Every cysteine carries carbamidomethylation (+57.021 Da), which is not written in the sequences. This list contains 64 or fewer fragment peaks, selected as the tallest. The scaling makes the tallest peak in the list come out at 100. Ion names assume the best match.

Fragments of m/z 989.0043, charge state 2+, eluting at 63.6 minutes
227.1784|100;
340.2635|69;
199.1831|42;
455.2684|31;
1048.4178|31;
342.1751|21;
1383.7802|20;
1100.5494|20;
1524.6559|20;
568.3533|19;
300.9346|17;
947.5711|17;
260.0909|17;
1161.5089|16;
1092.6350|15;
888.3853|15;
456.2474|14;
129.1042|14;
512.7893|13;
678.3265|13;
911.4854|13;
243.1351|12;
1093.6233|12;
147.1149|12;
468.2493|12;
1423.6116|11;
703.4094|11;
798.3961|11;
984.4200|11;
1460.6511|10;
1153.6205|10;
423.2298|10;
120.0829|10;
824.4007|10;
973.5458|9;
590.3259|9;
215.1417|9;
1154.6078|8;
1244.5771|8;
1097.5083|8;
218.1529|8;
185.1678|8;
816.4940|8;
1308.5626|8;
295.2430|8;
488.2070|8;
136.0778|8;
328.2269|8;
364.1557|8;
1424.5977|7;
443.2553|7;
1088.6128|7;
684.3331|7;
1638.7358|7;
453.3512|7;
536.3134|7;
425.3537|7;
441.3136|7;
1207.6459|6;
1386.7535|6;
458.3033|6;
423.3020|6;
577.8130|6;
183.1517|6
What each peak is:
147.1149 y1
218.1529 y2
468.2493 y4
684.3331 y6
888.3853 y8
1048.4178 y9
1161.5089 y10
1308.5626 y11
1423.6116 y12
1524.6559 y13
227.1784 b2
340.2635 b3
453.3512 b4
816.4940 b7
129.1042 y1-H2O
984.4200 y9-CH4SO
1097.5083 y10-CH4SO
1244.5771 y11-CH4SO
1460.6511 y13-CH4SO
199.1831 a2
425.3537 a4
215.1417 internal-IT
328.2269 internal-LIT
364.1557 internal-TDF
441.3136 internal-LLIT
443.2553 internal-LITD
120.0829 imm(F)
136.0778 imm(Y)
Top candidate: LLLITDFICGM[+15.9949]TDSYAK (prob. 99%)
Modified residues: oxidation on M11; Formula: C88H141N19O28S2; Theoretical neutral mass: 1975.9635 Da; Bond coverage: 12 of 16; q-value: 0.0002; Order taken from the database: G10-M11, T12-D13, S14-Y15

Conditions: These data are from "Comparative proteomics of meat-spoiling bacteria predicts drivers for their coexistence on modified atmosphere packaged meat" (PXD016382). The sample: material: bacterial cells; medium: meat simulation medium; time: exponential growth phase. The enzyme used for digestion was trypsin. Mass spectrometer: Q Exactive HF-X. Fragmentation method: HCD.